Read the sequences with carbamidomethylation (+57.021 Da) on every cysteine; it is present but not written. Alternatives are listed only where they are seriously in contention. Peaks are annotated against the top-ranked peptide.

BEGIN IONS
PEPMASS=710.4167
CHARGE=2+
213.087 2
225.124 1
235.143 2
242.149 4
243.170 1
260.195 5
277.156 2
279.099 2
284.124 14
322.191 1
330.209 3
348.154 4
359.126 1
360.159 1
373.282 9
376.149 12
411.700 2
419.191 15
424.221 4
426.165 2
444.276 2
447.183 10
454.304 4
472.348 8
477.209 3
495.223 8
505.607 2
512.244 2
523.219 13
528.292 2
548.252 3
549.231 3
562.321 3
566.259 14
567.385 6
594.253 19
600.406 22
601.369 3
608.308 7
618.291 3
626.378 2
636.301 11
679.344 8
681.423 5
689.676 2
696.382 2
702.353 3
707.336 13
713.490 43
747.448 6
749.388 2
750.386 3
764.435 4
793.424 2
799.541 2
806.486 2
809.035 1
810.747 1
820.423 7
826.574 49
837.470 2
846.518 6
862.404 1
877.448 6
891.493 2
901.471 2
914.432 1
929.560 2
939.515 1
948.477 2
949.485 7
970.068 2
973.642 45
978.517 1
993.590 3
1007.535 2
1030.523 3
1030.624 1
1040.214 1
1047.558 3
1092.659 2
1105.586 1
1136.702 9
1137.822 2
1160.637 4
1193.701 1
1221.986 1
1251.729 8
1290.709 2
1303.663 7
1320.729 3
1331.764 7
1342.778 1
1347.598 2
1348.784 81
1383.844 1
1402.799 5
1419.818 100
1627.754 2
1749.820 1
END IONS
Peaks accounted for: p at 1419.82; y(11) at 1348.78; y(7) at 826.57; y(8) at 973.64; y(6) at 713.49; y(5) at 600.41; b(5) at 594.25; a(4) at 419.19; a(5) at 566.26; b(3) at 284.12; b(6) at 707.34; internal-PDYF at 523.22; internal-PDY at 376.15; internal-PDYFL at 636.30; b(4) at 447.18; y(3) at 373.28; y(9) at 1136.70; y(10) at 1251.73; a(6) at 679.34; y(4) at 472.35; b(7) at 820.42; y(11)-NH3 at 1331.76; y(2) at 260.20; b(10) at 1160.64; internal-YFL at 424.22; internal-LLQV at 454.30; internal-LQ at 242.15; b(9) at 1047.56; b(9)-NH3 at 1030.52; b(8) at 948.48; internal-PDYFLL at 749.39; internal-DYF at 426.17; internal-PD at 213.09; internal-DY at 279.10; y(10)(2+) at 626.38; y(2)-NH3 at 243.17
Possible identities:
- APDYFLLQVLLK [99%]
Modifications: none
Precursor mass error: +1.1 ppm
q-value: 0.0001
From protein: SUMO-activating enzyme subunit 1 (Sae1, Q9R1T2)
Residues: 241-252
Measured neutral mass: 1418.819 Da

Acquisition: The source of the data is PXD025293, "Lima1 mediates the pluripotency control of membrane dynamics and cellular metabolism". The sample analysed here came from Mus musculus. Sample conditions: treatment: proximity-dependent biotinylation of Lima1 interactors; extract: anti-biotin antibody enrichment of biotinylated peptides. Digestion was done with trypsin. The mass spectrometer used for acquisition was timsTOF Pro. These are deconvoluted peaks, so an ion of higher charge, the precursor included, can appear at its 1+ m/z.